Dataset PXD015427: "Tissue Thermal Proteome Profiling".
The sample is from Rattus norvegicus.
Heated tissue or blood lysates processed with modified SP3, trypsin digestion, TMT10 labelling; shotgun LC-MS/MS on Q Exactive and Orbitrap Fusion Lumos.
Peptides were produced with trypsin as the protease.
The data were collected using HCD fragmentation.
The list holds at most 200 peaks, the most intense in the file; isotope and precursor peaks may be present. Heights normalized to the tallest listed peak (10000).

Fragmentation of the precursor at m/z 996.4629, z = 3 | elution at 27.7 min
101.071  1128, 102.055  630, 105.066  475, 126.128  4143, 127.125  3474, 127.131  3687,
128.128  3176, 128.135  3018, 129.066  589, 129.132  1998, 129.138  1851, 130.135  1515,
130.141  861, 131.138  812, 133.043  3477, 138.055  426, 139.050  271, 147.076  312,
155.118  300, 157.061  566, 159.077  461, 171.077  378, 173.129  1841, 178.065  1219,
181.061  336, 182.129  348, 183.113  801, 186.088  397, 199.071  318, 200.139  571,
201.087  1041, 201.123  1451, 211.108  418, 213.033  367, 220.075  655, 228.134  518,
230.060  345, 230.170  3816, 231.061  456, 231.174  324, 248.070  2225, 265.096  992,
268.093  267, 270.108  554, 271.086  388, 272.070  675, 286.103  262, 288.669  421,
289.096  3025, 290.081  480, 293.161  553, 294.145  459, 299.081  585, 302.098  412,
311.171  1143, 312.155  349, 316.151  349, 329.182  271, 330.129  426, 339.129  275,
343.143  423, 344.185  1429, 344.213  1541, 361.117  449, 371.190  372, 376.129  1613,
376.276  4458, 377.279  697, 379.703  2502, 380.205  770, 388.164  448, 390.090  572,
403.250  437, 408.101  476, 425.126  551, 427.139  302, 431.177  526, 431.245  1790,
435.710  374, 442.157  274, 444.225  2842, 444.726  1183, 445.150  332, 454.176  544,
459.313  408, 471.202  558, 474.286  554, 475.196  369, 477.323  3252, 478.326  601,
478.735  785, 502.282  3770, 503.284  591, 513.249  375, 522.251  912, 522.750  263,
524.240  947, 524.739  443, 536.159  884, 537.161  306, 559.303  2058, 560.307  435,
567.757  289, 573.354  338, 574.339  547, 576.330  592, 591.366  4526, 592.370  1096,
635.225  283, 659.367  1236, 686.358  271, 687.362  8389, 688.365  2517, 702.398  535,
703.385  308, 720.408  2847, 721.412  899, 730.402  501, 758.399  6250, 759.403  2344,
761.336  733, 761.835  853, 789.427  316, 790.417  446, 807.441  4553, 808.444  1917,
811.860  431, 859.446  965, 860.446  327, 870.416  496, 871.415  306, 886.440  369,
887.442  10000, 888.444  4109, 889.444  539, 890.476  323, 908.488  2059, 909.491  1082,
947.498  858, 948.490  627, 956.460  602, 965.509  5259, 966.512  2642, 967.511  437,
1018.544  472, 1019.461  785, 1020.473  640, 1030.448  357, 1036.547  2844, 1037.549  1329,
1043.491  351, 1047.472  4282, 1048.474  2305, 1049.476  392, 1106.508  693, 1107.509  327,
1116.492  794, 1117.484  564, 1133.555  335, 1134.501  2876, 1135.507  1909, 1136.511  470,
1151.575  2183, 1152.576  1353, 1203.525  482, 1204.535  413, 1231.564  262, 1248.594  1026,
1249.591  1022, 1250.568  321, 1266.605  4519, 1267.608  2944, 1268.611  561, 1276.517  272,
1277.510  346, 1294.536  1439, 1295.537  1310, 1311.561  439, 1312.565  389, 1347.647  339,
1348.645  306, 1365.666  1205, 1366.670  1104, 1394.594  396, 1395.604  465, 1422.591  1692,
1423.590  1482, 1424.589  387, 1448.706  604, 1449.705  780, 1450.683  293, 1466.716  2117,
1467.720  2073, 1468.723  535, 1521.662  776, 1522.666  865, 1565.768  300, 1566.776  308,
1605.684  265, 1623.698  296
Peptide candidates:
#1 [+229.1629]-NSAGQAEC[+57.0215]SC[+57.0215]QVTVDDAGTSENTK[+229.1629] 99%
PTMs: a TMT 6/10/11-plex tag on the N-terminus, carbamidomethylation on C8, carbamidomethylation on C10 and a TMT 6/10/11-plex tag on K24
Precursor error: +0.6 ppm
Intensity explained: 84%
Backbone bonds with an ion: 23 of 23
From protein: Myosin light chain kinase, smooth muscle (Mylk, D3ZFU9)
Protein positions: 1217-1240
Taxon: Rattus norvegicus
Residues the ladder does not order: none
Matched peaks: b7+ = 887.442, b5+ = 687.362, b6+ = 758.399, y7+ = 965.509, y5+ = 807.441, y3+ = 591.366, y10+ = 1266.605, y1+ = 376.276, b8+ = 1047.472, tag reporter = 126.128, b7+ 13C = 888.444, intact tag = 230.170, b3+ = 502.282, tag reporter = 127.131, imm(C(cam)) = 133.043, tag reporter = 127.125, y2+ = 477.323, tag reporter = 128.128, internal-C[+57.0215]Q = 289.096, tag reporter = 128.135, y10+ 13C = 1267.608, b9+ = 1134.501, y4+ = 720.408, y8+ = 1036.547, y7+ 13C = 966.512, b5+ 13C = 688.365, b6+ 13C = 759.403, b8+ 13C = 1048.474, internal-C[+57.0215]S = 248.070, y9+ = 1151.575, y12+ = 1466.716, y12+ 13C = 1467.720, y6+ = 908.488, b4+ = 559.303, tag reporter = 129.132, y5+ 13C = 808.444, b9+ 13C = 1135.507, tag reporter = 129.138, internal-VT-CO = 173.129, b2+ = 431.245, b11+ = 1422.591, internal-SC[+57.0215]Q = 376.129, b1+ = 344.213, tag reporter = 130.135, b11+ 13C = 1423.590, internal-VT = 201.123, b10+ = 1294.536, y9+ 13C = 1152.576, y8+ 13C = 1037.549, b10+ 13C = 1295.537, a5+ = 659.367, y11+ = 1365.666, internal-QVT-H2O = 311.171, imm(Q) = 101.071, y11+ 13C = 1366.670, y3+ 13C = 592.370, y6+ 13C = 909.491, internal-AE = 201.087, y10-H2O+ = 1248.594, y10-H2O+ 13C = 1249.591, a7+ = 859.446, y4+ 13C = 721.412, internal-C[+57.0215]SC[+57.0215]Q = 536.159, b12+ 13C = 1522.666, tag reporter = 130.141, y7-H2O+ = 947.498, tag reporter = 131.138, internal-VT-H2O = 183.113, b9-H2O+ = 1116.492, y12-H2O+ 13C = 1449.705, b12+ = 1521.662, y1+ 13C = 377.279, a9+ = 1106.508, internal-EC[+57.0215]-H2O = 272.070, internal-C[+57.0215]S-CO = 220.075, imm(E) = 102.055, y7-NH3+ = 948.490, y12-H2O+ = 1448.706, y2+ 13C = 478.326, b3+ 13C = 503.284, internal-AG = 129.066, internal-C[+57.0215]SC[+57.0215]-H2O = 390.090, internal-QV-CO = 200.139, y10+ 13C2 = 1268.611, a3+ = 474.286, y3-NH3+ = 574.339, b7+ 13C2 = 889.444, y12+ 13C2 = 1468.723, y4-H2O+ = 702.398, internal-TVDD = 431.177, internal-QV = 228.134, a6+ = 730.402, b7-NH3+ = 870.416, internal-EC[+57.0215] = 290.081, internal-C[+57.0215]SC[+57.0215] = 408.101, y8-H2O+ = 1018.544, b9+ 13C2 = 1136.511, a11+ 13C = 1395.604, internal-SA = 159.077, internal-DD = 231.061, internal-AEC[+57.0215] = 361.117, internal-C[+57.0215]QV = 388.164, y5-NH3+ = 790.417, y7+ 13C2 = 967.511, a2+ = 403.250, b4+ 13C = 560.307, internal-VDD = 330.129, internal-DDA = 302.098, y2-H2O+ = 459.313, internal-GQ = 186.088, a11+ = 1394.594, b8+ 13C2 = 1049.476, b11+ 13C2 = 1424.589, internal-SC[+57.0215]QV = 475.196, b8-NH3+ = 1030.448, internal-TVD = 316.151, b10-NH3+ = 1277.510, internal-C[+57.0215]S-H2O = 230.060, y11-H2O+ = 1347.647, y3-H2O+ = 573.354, y9-H2O+ = 1133.555, a9+ 13C = 1107.509, a7+ 13C = 860.446, intact tag 13C = 231.174, y6-H2O+ = 890.476, y5-H2O+ = 789.427, y4-NH3+ = 703.385, internal-C[+57.0215]SC[+57.0215]Q 13C = 537.161, y11-H2O+ 13C = 1348.645, b7-NH3+ 13C = 871.415, b10-H2O+ = 1276.517, internal-QVT = 329.182, b13-NH3+ = 1605.684